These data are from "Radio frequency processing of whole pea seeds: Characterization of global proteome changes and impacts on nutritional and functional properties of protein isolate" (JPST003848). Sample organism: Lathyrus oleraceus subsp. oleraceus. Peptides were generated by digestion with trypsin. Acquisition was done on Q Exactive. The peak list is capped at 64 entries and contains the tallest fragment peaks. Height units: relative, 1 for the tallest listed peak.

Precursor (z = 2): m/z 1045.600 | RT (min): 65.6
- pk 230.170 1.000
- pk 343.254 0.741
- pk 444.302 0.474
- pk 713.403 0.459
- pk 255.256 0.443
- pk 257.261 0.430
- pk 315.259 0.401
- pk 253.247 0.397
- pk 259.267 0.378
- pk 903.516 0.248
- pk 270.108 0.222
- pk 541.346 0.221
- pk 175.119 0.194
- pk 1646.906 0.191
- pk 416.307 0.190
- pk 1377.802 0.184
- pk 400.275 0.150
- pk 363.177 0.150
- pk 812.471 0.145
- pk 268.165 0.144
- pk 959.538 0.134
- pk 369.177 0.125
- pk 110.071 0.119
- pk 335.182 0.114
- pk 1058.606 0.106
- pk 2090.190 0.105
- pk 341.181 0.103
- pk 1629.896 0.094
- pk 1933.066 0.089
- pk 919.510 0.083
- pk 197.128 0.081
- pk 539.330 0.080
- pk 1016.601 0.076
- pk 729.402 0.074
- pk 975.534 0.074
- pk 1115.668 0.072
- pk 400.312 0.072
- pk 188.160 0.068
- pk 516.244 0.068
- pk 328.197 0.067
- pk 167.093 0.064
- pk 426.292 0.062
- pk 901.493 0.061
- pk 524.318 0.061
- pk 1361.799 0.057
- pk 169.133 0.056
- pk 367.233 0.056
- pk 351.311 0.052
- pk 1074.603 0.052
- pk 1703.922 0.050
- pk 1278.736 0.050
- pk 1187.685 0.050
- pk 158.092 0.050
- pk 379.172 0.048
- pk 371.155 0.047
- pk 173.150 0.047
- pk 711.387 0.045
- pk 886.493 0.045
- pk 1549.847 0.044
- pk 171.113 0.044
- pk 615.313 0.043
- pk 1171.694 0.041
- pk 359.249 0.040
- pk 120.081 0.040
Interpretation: none found